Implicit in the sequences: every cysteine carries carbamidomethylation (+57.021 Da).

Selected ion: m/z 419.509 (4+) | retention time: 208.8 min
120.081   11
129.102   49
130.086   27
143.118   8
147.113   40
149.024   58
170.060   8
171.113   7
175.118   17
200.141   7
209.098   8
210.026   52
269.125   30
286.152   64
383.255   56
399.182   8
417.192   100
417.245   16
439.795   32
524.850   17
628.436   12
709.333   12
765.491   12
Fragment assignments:
147.11,y1
628.44,y6
765.49,y7
383.26,y7²⁺
439.80,y8²⁺
524.85,y10²⁺
286.15,b2
417.19,b3
209.10,b3²⁺
129.10,y1-H2O
130.09,y1-NH3
269.13,b2-NH3
399.18,b3-H2O
143.12,int(AV-CO)
171.11,int(AV)
Match: ERMPLAVLHALALIK
Confidence: 0.50
Also possible: ERMPIAVLHALALIK (prob. 0.50)
The sequence fits with Ile and with Leu.
Observed mass: 1674.007 Da

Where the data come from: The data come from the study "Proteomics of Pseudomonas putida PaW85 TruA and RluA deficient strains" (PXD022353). Source species: Pseudomonas putida KT2440. The peptides result from digestion with trypsin. Instrument: LTQ Orbitrap XL.